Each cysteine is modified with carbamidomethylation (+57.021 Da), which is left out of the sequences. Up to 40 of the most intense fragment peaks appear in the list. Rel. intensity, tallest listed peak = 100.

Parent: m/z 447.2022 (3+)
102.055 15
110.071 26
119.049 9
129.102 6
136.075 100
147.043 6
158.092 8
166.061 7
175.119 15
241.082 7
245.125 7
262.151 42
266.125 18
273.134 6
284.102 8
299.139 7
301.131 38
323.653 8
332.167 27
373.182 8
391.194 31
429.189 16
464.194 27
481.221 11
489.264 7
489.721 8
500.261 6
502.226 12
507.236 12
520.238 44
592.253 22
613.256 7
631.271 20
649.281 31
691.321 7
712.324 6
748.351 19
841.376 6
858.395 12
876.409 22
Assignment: YYHQVEEESR (confidence 99%)
Mods: none | Monoisotopic mass: 1338.5840 Da | Precursor mass error: +0.5 ppm | Neutral mass: 1338.585 Da | Stretches of unproven order: none
Annotation: y1 = 175.119, y2 = 262.151, y3 = 391.194, y4 = 520.238, y5 = 649.281, y6 = 748.351, y7 = 876.409, y8(2+) = 507.236, b3 = 464.194, b4 = 592.253, b5 = 691.321, y1-NH3 = 158.092, y2-NH3 = 245.125, y3-H2O = 373.182, y4-H2O = 502.226, y5-H2O = 631.271, y7-H2O = 858.395, a2 = 299.139, internal HQ = 266.125, internal YH-CO = 273.134, internal YH = 301.131, internal YHQ = 429.189, immonium E = 102.055, immonium H = 110.071, immonium Y = 136.075

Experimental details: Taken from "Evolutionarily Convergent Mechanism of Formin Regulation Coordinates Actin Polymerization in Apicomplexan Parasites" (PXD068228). Organism of origin: Toxoplasma gondii ME49. Experimental condition: strain: ME49; extract: in-gel tryptic digest. Protease used: trypsin. The peptides were measured on Orbitrap Eclipse.